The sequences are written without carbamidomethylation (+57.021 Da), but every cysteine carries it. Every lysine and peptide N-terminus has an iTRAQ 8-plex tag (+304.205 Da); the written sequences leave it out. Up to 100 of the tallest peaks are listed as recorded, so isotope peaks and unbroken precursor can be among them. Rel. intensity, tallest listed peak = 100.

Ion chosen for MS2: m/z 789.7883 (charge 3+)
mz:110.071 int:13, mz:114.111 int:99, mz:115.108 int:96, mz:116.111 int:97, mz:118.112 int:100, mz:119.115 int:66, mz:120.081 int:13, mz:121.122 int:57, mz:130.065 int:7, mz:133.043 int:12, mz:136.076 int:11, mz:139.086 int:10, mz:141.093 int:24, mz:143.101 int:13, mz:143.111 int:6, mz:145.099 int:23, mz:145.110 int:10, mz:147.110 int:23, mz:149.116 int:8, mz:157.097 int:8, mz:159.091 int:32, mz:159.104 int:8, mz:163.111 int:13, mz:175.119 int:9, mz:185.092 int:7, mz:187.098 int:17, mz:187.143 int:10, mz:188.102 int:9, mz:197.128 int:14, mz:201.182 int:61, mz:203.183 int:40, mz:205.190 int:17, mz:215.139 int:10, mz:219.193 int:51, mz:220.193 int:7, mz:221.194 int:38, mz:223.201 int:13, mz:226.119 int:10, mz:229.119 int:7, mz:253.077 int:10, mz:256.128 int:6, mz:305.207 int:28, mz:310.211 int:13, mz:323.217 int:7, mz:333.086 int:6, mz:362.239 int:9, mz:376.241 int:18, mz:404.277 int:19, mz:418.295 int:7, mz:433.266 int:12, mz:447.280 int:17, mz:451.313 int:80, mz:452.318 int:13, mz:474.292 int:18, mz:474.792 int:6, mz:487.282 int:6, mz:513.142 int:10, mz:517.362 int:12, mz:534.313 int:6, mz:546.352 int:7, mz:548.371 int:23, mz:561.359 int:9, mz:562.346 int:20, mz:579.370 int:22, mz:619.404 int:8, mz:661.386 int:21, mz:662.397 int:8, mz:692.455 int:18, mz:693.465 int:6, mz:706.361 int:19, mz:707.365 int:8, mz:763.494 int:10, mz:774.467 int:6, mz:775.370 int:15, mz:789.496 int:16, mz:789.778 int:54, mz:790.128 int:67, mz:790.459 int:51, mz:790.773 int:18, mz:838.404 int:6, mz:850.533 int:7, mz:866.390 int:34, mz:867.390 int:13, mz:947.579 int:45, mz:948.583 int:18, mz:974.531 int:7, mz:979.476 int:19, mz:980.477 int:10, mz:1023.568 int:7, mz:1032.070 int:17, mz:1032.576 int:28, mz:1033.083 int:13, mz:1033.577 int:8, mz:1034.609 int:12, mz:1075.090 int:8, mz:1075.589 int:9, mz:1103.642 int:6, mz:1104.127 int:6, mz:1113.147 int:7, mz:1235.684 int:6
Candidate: GALDIVVENTFREPAK
Estimated confidence: 90%
Precursor mass error: +0.5 ppm
Explained intensity: 34%
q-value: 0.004
Source protein: Beta-1,3-glucan-binding protein (P81182)
Taxon: Penaeus vannamei
Matched peaks:
* 114.111 = reporter
* 115.108 = reporter
* 116.111 = reporter
* 118.112 = reporter
* 119.115 = reporter
* 121.122 = reporter
* 310.211 = y3 2+
* 362.239 = b1
* 433.266 = b2
* 451.313 = y1
* 452.318 = y1 13C
* 546.352 = b3
* 619.404 = y3
* 661.386 = b4
* 774.467 = b5
* 1034.609 = y6-NH3

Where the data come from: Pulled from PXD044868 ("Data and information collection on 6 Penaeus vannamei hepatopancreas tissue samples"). The biological source of the sample is Penaeus vannamei. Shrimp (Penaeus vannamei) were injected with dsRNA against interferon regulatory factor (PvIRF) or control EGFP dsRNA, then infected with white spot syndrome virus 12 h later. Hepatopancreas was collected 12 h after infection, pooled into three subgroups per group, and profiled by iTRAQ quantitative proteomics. Sample conditions: material: hepatopancreas; treatment: white spot syndrome virus infection; time: 12 h post infection. Proteolytic enzyme: trypsin. MS used: Q Exactive HF.